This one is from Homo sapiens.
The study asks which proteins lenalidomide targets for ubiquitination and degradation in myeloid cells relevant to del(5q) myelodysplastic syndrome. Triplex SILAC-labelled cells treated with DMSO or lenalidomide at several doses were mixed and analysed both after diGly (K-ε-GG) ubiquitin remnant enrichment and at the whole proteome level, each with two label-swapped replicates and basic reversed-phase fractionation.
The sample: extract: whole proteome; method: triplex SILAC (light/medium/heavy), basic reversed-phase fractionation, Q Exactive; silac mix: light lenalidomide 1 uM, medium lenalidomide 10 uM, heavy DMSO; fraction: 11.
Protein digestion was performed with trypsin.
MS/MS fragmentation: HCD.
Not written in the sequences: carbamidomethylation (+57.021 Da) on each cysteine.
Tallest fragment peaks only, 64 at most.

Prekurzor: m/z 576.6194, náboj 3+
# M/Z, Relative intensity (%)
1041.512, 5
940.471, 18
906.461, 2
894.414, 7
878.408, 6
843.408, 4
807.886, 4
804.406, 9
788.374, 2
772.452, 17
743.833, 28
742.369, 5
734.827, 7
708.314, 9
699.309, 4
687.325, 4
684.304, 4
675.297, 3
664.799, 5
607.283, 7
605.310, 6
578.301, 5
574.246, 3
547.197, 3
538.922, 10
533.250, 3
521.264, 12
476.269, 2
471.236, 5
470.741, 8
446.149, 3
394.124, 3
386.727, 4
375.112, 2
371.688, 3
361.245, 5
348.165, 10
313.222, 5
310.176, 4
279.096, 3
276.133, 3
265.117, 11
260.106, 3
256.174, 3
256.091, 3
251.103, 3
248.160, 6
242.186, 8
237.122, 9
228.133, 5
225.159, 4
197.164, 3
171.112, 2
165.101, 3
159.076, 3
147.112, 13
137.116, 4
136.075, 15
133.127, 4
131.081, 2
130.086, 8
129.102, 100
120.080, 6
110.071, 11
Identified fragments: 110.071 -> H immonium, 129.102 -> y1-H2O, 130.086 -> y1-NH3, 131.081 -> AS-CO internal, 147.112 -> y1, 159.076 -> AS internal, 225.159 -> b2-NH3, 242.186 -> b2, 248.160 -> y2, 313.222 -> b3, 361.245 -> y3, 371.688 -> y6²⁺, 375.112 -> SN[+0.9840]GD internal, 470.741 -> y8²⁺, 476.269 -> y4, 521.264 -> y9²⁺, 538.922 -> y15³⁺, 605.310 -> y5, 607.283 -> y11²⁺, 664.799 -> y12²⁺, 675.297 -> b13-H2O²⁺, 684.304 -> b13²⁺, 687.325 -> b7, 699.309 -> y13-H2O²⁺, 708.314 -> y13²⁺, 734.827 -> y14-H2O²⁺, 742.369 -> y6, 743.833 -> y14²⁺, 788.374 -> b8, 807.886 -> y15²⁺, 843.408 -> y7, 940.471 -> y8, 1041.512 -> y9
Best candidate: LKASN[+0.9840]GDTPTHEDLTK - 0.99
Modified residues: deamidation on N5; Error: -0.6 ppm; Organism: Homo sapiens; Precursor neutral mass: 1726.836 Da; Order taken from the database: G6-D7